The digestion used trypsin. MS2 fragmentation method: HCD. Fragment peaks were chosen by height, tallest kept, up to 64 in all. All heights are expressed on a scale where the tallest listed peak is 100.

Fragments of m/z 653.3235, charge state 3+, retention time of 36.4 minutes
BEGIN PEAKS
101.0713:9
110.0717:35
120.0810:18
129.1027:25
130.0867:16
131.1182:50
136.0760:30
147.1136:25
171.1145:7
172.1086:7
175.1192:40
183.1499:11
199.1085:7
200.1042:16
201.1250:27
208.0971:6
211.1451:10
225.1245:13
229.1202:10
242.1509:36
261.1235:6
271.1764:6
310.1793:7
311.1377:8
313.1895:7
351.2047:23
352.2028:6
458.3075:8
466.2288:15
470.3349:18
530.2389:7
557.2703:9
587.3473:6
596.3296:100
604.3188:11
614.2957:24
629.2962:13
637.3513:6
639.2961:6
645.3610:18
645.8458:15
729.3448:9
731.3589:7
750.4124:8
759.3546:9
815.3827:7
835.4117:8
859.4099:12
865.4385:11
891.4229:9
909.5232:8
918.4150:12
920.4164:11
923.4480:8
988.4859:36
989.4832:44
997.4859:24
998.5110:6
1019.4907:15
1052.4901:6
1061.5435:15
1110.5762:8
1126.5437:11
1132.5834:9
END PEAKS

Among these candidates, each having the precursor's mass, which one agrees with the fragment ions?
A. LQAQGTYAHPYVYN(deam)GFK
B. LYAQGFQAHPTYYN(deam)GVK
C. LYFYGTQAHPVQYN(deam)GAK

A, that is, LQAQGTYAHPYVYN(deam)GFK. The number of matched b and y ions is 9 for A, 2 for B and 1 for C.

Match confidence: confident
Fragment assignments: 101.0713 (immonium Q), 110.0717 (immonium H), 120.0810 (immonium F), 129.1027 (y1-H2O), 130.0867 (y1-NH3), 136.0760 (immonium Y), 147.1136 (y1), 225.1245 (b2-NH3), 242.1509 (b2), 313.1895 (b3), 351.2047 (y3), 466.2288 (y4), 629.2962 (y5), 759.3546 (y13(2+)), 891.4229 (y7), 988.4859 (y8), 989.4832 (y8 iso1)